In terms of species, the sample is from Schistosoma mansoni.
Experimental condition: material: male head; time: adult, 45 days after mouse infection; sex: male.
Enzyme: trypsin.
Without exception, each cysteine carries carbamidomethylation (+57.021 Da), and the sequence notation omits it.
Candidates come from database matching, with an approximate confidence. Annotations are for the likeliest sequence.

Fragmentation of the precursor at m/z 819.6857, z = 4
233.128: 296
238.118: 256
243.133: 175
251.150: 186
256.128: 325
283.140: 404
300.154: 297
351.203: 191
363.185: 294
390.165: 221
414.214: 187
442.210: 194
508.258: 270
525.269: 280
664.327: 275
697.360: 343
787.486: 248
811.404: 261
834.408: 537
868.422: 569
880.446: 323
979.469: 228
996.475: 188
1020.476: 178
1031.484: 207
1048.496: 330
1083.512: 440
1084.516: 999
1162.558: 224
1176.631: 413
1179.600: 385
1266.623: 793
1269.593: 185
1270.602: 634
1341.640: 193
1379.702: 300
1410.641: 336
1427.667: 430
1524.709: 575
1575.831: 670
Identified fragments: 508.258 (y4); 880.446 (y7 +MQL); 1179.600 (y10 +GEI); 1266.623 (y11 +S); 1379.702 (y12 +I); 1575.831 (y14 +PV); 787.486 (b7); 1176.631 (b10 +PYE); 1162.558 (y10-17); 283.140 (int(PNA)); 300.154 (int(GEI)); 390.165 (int(PYE)); 525.269 (int(PNALE)); 697.360 (int(PPLPYE))
Likeliest peptide: KHTLPPLPYEPNALEPVISGEIMQLHHSK [good, 90%]
Modified residues: none; Theoretical neutral mass: 3274.7173 Da; Intensity explained: 37%; Species: Schistosoma mansoni; Observed mass: 3274.714 Da